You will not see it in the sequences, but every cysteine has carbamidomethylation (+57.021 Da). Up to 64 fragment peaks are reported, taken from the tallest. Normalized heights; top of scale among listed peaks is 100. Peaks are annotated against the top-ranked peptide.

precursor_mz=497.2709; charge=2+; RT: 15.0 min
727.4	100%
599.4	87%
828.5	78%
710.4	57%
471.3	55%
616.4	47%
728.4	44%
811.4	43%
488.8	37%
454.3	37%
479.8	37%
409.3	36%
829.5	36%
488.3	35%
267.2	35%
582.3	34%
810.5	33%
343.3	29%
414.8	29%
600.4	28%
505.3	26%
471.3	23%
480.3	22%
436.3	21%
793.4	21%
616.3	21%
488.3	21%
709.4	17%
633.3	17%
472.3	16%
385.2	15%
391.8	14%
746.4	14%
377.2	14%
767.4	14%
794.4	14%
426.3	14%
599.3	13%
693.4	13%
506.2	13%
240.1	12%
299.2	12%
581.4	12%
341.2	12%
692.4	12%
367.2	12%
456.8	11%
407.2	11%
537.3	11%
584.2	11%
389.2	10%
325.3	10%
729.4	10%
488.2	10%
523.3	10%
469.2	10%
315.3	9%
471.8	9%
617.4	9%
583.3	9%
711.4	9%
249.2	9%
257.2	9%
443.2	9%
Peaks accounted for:
y2 +TF: 267.2
y4 +QQ: 523.3
b3 +KTL: 343.3
b4 +Q: 471.3
b5 +Q: 599.4
b6 +Q: 727.4
b7 +T: 828.5
y2-H2O: 249.2
y3-H2O: 377.2
y4-H2O: 505.3
y5-H2O: 633.3
y6-H2O: 746.4
b3-H2O: 325.3
b5-H2O: 581.4
b6-H2O: 709.4
b7-H2O: 810.5
a3: 315.3
prec-H2O++: 488.3
b5 iso1: 600.4
b6 iso1: 728.4
b7 iso1: 829.5
Top hit: KTLQQQTF, 0.99
Chemical formula: C44H72N12O14; Theoretical neutral mass: 992.5291 Da; Bond coverage: 5 of 7; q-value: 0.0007; Measured neutral mass: 992.527 Da; Residues whose order the peaks leave open: K1-L3

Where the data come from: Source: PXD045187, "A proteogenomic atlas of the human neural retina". The biological material was derived from Homo sapiens. The sample: material: neural retina; clinical group: healthy (no visual impairment). Protease for the digest: chymotrypsin. The spectra were recorded on timsTOF Pro 2. Fragment m/z values are accurate only to about 0.5.